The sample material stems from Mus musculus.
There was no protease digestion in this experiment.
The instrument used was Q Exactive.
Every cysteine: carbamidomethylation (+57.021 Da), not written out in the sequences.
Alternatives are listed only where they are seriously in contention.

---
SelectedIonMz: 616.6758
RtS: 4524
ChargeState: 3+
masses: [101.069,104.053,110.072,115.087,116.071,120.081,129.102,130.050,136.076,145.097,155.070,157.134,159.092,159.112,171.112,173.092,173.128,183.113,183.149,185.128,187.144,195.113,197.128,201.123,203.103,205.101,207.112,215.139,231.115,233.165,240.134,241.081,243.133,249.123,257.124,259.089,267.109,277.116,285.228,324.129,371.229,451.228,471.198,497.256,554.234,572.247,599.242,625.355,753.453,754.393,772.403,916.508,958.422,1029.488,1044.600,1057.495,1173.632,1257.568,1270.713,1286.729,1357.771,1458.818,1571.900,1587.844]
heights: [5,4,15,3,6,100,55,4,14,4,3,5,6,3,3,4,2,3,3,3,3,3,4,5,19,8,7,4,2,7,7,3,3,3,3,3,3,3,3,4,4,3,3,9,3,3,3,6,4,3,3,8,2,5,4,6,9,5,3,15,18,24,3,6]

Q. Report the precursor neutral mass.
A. Using (m/z − 1.00728) × 3, the mass is 1847.006 Da.

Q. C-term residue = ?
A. G, glycine.

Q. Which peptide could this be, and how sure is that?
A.
  EFLTAIEKYKKGHRAG [99%]

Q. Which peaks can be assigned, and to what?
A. 497.256 is y(5), 625.355 is y(6), 753.453 is y(7), 916.508 is y(8), 1044.600 is y(9), 1173.632 is y(10), 1286.729 is y(11), 1357.771 is y(12), 1458.818 is y(13), 1571.900 is y(14), 277.116 is b(2), 249.123 is a(2), 145.097 is internal TA-CO, 157.134 is internal AI-CO, 173.092 is internal TA, 185.128 is internal AI, 187.144 is internal LT-CO, 197.128 is internal LT-H2O, 215.139 is internal LT, 243.133 is internal IE, 371.229 is internal IEK, 110.072 is imm(H), 120.081 is imm(F), 136.076 is imm(Y)

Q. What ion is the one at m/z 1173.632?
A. mz=1173.632; ion=y(10); description=the last 10 residues (EKYKKGHRAG), charge 1+

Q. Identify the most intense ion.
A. Ion imm(F) is the peak at m/z 120.081: the immonium ion of phenylalanine.

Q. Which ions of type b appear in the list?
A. b2.